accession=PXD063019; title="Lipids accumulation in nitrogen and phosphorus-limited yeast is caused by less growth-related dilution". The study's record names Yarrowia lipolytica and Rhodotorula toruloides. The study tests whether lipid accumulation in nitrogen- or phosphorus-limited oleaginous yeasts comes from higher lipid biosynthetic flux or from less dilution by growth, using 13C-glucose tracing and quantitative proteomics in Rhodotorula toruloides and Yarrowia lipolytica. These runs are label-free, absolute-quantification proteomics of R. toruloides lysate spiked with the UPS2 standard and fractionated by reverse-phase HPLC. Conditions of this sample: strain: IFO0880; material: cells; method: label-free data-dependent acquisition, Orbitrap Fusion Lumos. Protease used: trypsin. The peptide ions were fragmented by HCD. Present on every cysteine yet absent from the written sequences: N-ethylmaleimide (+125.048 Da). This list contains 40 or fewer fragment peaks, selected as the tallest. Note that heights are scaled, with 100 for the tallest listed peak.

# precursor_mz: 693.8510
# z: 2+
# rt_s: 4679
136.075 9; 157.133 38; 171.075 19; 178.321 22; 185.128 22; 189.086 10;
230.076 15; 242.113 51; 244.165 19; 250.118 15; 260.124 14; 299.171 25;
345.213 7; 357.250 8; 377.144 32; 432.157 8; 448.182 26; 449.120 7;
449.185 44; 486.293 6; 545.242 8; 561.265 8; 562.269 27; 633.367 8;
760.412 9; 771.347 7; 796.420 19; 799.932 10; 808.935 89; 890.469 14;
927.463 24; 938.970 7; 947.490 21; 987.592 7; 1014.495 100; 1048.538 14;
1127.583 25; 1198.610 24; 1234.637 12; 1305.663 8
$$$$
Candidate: STAISMYFELPK - confident, 99%
Monoisotopic mass: 1385.6901 Da | Precursor error: -1.9 ppm | Matched intensity: 47% | Cleavages seen: 9 of 11 | Neutral mass: 1385.687 Da
Assignments: {"y2": 244.165, "y3": 357.250, "y4": 486.293, "y5": 633.367, "y6": 796.420, "y7": 927.463, "y8": 1014.495, "y9": 1127.583, "y10": 1198.610, "b2": 189.086, "b3": 260.124, "b2-H2O": 171.075, "b3-H2O": 242.113, "int AI-CO": 157.133, "int AI": 185.128, "imm. Y": 136.075}